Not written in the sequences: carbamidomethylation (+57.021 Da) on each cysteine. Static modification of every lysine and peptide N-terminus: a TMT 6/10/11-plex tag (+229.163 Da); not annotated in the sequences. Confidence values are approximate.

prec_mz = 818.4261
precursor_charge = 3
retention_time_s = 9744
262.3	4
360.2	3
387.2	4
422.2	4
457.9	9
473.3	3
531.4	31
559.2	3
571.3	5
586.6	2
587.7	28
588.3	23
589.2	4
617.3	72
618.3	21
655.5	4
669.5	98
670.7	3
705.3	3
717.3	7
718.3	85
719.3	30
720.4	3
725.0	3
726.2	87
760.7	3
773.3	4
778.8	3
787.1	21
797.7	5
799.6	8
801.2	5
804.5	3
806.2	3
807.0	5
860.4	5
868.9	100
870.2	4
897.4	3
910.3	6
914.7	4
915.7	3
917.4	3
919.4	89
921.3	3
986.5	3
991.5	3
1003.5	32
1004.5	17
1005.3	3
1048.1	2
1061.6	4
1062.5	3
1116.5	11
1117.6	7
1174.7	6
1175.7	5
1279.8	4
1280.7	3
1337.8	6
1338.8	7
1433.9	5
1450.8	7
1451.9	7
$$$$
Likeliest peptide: DILSNAAM(ox)LYIWVTPEESR
Chance of being right: 99%
Chemical formula: C107[13C]4H174N25[15N]O34S | Calculated mass: 2452.2511 Da | Precursor error: +2.2 ppm | Intensity explained: 83% | Cleavages seen: 9 of 18 | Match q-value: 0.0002 | Protein's organism: Paratrimastix pyriformis | Measured neutral mass: 2452.256 Da
Marked peaks:
262.3 → y2
457.9 → b7++
531.4 → b8++
571.3 → b3
587.7 → b9++
617.3 → y5
618.3 → y5 13C
669.5 → b10++
718.3 → y6
719.3 → y6 13C
726.2 → b11++
868.9 → b13++
897.4 → b7-NH3
914.7 → b7
915.7 → b7 13C
919.4 → b14++
986.5 → y8-NH3
1003.5 → y8
1004.5 → y8 13C
1061.6 → b8
1062.5 → b8 13C
1116.5 → y9
1117.6 → y9 13C
1174.7 → b9
1175.7 → b9 13C
1279.8 → y10
1280.7 → y10 13C
1337.8 → b10
1450.8 → b11
1451.9 → b11 13C

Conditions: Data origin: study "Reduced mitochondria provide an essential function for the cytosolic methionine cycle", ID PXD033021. Organism: Paratrimastix pyriformis. Experimental condition: material: cells; tmt channels: differential centrifugation subcellular fractions (LOPIT). Protease for the digest: trypsin. The instrument in this experiment was Orbitrap Fusion; ions were fragmented by CID. Fragments were measured at unit resolution, so match them within 0.5 m/z.